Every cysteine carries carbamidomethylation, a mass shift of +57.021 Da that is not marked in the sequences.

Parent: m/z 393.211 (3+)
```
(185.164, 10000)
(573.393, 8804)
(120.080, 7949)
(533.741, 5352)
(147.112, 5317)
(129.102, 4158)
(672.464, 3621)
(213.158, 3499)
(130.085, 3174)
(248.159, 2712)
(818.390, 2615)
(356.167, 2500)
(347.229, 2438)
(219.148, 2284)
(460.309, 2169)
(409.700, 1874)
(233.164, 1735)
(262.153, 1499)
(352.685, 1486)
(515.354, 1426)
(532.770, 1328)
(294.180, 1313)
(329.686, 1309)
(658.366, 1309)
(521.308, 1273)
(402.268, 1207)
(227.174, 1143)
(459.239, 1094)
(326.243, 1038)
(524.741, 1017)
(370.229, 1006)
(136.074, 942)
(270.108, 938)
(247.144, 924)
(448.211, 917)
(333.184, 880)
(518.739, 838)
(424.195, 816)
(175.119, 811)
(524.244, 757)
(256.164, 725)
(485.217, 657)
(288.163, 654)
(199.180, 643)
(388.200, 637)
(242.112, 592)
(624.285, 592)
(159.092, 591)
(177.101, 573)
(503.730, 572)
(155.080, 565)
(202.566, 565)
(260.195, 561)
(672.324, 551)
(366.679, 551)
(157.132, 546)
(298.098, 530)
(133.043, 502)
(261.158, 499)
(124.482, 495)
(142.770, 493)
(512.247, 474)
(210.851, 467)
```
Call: IFVCHGGLFK
Assignment confidence: near certain
Elemental formula: C56H84N14O12S
Theoretical neutral mass: 1176.6114 Da
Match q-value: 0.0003
Protein match: Serine/threonine-protein phosphatase 5 (pph-5, Q9NES8)
Residues whose order the peaks leave open: G6-L8
Matched peaks:
  147.112 y1
  294.180 y2
  521.308 y5
  658.366 y6
  329.686 y6++
  818.390 y7
  409.700 y7++
  459.239 y8++
  532.770 y9++
  261.158 b2
  129.102 y1-H2O
  130.085 y1-NH3
  233.164 a2
  120.080 imm F
  133.043 imm C(cam)

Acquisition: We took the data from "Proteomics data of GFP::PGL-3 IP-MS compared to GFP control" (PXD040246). Species of origin: Caenorhabditis elegans. Recorded for this sample: material: embryos; treatment: heat stress (26 °C); extract: GFP-Trap immunoprecipitation. Enzyme: trypsin. The instrument in this experiment was Orbitrap Exploris 480; ions were fragmented by HCD.